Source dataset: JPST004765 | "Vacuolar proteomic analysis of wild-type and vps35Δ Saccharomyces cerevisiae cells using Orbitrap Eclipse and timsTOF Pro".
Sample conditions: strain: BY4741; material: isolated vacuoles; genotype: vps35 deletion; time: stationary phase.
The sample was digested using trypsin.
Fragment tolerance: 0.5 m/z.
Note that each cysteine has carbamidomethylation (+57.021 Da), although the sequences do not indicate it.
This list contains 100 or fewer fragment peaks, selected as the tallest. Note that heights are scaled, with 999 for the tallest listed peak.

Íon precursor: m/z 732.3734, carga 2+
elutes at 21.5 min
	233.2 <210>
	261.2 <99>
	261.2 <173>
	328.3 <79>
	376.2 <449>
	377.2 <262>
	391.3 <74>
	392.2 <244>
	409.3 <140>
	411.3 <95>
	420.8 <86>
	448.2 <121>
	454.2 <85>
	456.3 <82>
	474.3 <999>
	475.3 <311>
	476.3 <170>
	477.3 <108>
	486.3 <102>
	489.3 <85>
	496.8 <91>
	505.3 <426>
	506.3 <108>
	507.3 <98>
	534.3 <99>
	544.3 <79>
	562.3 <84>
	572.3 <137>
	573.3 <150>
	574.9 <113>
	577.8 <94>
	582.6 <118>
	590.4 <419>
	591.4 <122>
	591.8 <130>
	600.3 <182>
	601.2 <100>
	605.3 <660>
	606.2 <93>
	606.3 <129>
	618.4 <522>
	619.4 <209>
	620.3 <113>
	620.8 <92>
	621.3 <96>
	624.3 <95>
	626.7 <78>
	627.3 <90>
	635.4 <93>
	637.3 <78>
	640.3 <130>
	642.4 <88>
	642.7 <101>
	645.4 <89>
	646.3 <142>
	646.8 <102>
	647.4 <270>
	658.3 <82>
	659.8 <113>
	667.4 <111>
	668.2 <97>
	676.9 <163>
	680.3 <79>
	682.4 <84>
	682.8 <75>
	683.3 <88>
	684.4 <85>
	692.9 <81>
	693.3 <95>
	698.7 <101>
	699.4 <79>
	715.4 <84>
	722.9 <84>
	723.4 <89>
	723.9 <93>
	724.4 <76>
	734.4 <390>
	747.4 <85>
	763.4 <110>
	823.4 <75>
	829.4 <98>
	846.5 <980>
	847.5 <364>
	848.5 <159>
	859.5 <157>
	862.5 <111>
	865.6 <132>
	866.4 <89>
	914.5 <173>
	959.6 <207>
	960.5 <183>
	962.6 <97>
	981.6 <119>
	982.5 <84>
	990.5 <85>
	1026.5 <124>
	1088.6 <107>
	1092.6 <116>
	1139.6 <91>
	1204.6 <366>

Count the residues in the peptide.
12 residues.

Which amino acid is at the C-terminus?
That is lysine (K).

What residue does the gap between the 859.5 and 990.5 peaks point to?
The gap comes to 131.0. The residue that fits is methionine (M), residue mass 131.0.

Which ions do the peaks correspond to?
377.2 = y3 +ETK, 474.3 = y4 +P, 605.3 = y5 +M, 846.5 = y7 +LQ, 959.6 = y8 +L, 1088.6 = y9 +E, 261.2 = b2 +IF, 376.2 = b3 +D, 505.3 = b4 +E, 618.4 = b5 +L, 859.5 = b7 +LQ, 990.5 = b8 +M, 456.3 = y4-H2O, 715.4 = y6-H2O, 829.4 = y7-NH3, 600.3 = b5-H2O, 233.2 = a2, 590.4 = a5, 723.4 = prec-H2O^2, 475.3 = y4 M+1, 506.3 = b4 M+1, 606.2 = y5 M+1, 619.4 = b5 M+1, 847.5 = y7 M+1

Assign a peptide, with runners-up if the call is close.
IFDELLQMPETK [99%]

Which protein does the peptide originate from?
Adenosine kinase (ADO1, P47143), residues 48 to 59.

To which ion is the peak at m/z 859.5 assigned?
Peak at m/z 859.5, assigned b7: the first 7 residues (IFDELLQ), charge 1+.